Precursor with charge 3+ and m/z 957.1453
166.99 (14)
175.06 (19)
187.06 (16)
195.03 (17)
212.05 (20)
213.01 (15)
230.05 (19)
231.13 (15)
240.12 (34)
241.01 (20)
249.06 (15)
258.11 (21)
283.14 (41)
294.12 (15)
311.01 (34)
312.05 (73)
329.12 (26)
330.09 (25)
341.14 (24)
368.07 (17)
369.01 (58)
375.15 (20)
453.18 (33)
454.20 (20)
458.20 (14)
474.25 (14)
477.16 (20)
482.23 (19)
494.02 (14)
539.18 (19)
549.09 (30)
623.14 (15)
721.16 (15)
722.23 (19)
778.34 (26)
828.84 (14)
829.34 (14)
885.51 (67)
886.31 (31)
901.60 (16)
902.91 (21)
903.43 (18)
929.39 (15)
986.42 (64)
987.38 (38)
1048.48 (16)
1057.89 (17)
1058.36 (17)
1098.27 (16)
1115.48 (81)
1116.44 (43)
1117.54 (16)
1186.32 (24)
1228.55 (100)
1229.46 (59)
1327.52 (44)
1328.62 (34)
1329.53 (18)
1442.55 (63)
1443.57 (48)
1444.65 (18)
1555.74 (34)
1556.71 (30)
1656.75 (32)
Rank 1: QEAGLGSLFYFTLDVLETGC[Carbamidomethyl]H[Carbamidomethyl]VLSR
Reliability: 70%
Next best: anything else (confidence 30%)
Observed mass: 2868.414 Da
Ions assigned:
166.99 (14) "?"
175.06 (19) "y1"
187.06 (16) "?"
195.03 (17) "?"
212.05 (20) "?"
213.01 (15) "?"
230.05 (19) "a2"
231.13 (15) "?"
240.12 (34) "b2-H2O"
241.01 (20) "?"
249.06 (15) "?"
258.11 (21) "b2"
283.14 (41) "?"
294.12 (15) "?"
311.01 (34) "b3-H2O"
312.05 (73) "b3-NH3"
329.12 (26) "b3"
330.09 (25) "?"
341.14 (24) "?"
368.07 (17) "b4-H2O"
369.01 (58) "?"
375.15 (20) "y3"
453.18 (33) "?"
454.20 (20) "?"
458.20 (14) "?"
474.25 (14) "y4"
477.16 (20) "?"
482.23 (19) "?"
494.02 (14) "?"
539.18 (19) "b6-NH3"
549.09 (30) "?"
623.14 (15) "?"
721.16 (15) "?"
722.23 (19) "y12 2+"
778.34 (26) "y13 2+"
828.84 (14) "?"
829.34 (14) "y14 2+"
885.51 (67) "y7"
886.31 (31) "y7 M+1"
901.60 (16) "?"
902.91 (21) "y15 2+"
903.43 (18) "b9"
929.39 (15) "?"
986.42 (64) "y8"
987.38 (38) "y8 M+1"
1048.48 (16) "b10-H2O or y17-H2O 2+"
1057.89 (17) "y17 2+"
1058.36 (17) "?"
1098.27 (16) "?"
1115.48 (81) "y9"
1116.44 (43) "y9 M+1"
1117.54 (16) "?"
1186.32 (24) "y20 2+"
1228.55 (100) "y10"
1229.46 (59) "y10 M+1"
1327.52 (44) "y11"
1328.62 (34) "y11 M+1"
1329.53 (18) "?"
1442.55 (63) "y12"
1443.57 (48) "y12 M+1"
1444.65 (18) "?"
1555.74 (34) "y13"
1556.71 (30) "y13 M+1"
1656.75 (32) "y14"

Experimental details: Digest: trypsin. Note that fragmentation was by HCD. MS2 resolution: low (0.5 m/z tolerance).